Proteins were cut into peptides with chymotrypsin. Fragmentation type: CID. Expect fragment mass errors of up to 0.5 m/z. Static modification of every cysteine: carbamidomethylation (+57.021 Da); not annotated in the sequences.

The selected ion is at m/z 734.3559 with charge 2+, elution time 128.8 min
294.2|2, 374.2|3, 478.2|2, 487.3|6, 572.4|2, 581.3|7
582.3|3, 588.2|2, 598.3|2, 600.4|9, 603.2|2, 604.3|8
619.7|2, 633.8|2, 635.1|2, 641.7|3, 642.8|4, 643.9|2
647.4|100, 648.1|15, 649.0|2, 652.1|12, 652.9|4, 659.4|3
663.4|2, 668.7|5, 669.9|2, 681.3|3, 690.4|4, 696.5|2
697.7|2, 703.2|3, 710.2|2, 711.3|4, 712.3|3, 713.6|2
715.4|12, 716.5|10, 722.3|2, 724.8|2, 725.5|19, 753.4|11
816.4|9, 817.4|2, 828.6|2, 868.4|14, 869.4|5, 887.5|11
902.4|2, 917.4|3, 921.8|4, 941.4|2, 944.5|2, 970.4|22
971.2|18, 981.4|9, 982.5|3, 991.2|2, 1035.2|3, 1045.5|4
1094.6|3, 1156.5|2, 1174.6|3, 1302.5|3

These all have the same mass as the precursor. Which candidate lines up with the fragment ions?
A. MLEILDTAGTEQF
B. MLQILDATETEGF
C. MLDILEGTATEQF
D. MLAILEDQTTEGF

MLEILDTAGTEQF, option A. The counts of b and y ions that match are 17 for A, 4 for B, 8 for C and 1 for D.

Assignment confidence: high, 99%
Ion assignments: y(2) at 294.2, y(5) at 581.3, y(7) at 753.4, y(8) at 868.4, y(9) at 981.4, y(10) at 1094.6, b(3) at 374.2, b(4) at 487.3, b(5) at 600.4, b(6) at 715.4, b(7) at 816.4, b(8) at 887.5, b(9) at 944.5, b(10) at 1045.5, b(11) at 1174.6, b(12) at 1302.5, a(5) at 572.4, parent-H2O²⁺ at 725.5, b(7) iso1 at 817.4, y(9) iso1 at 982.5